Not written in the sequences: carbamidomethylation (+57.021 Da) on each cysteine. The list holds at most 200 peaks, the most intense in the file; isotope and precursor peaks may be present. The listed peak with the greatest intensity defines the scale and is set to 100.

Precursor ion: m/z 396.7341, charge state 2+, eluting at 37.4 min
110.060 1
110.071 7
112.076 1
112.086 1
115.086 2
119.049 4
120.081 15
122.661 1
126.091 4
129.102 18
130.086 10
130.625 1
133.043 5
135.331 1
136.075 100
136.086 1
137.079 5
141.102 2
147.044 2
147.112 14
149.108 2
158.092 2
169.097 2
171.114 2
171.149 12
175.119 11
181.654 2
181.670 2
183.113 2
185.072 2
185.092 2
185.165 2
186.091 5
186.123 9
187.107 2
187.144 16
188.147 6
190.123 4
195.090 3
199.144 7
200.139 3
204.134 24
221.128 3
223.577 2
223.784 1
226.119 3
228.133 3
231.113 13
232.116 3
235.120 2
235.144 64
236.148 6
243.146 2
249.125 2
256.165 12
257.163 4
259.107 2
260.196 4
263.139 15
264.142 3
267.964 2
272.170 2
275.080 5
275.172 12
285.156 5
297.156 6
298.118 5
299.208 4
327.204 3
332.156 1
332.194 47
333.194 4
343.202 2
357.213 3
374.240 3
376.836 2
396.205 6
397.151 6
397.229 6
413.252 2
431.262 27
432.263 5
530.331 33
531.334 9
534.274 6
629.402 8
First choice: YVVVGAGK (0.99)
Chemical formula: C37H61N9O10
Monoisotopic mass: 791.4541 Da
Matched intensity: 68%
Cleavages seen: 7 of 7
From protein: Uncharacterized protein Rv2000 (Rv2000, P9WLN7)
Residues: 249-256
Measured neutral mass: 791.454 Da
Order not fixed by the main ion series: none
Peak identities: {"129.102": "y1-H2O", "130.086": "y1-NH3", "136.075": "imm Y", "137.079": "imm Y 13C", "147.112": "y1", "171.149": "internal-VV-CO", "186.123": "y2-H2O", "187.107": "y2-NH3", "199.144": "internal-VV", "204.134": "y2", "228.133": "internal-VGA", "235.144": "a2", "236.148": "a2 13C", "256.165": "internal-VVG", "257.163": "y3-H2O", "263.139": "b2", "264.142": "b2 13C", "275.172": "y3", "285.156": "internal-VGAG", "327.204": "internal-VVGA", "332.194": "y4", "333.194": "y4 13C", "431.262": "y5", "432.263": "y5 13C", "530.331": "y6", "531.334": "y6 13C", "629.402": "y7"}

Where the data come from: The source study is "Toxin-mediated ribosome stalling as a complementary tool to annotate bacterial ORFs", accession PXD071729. Organism of origin: Mycobacterium tuberculosis H37Rv. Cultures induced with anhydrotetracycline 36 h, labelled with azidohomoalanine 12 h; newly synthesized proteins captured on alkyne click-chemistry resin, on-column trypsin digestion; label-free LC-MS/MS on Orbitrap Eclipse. Digestion of the proteins employed trypsin. Instrument used: Orbitrap Eclipse.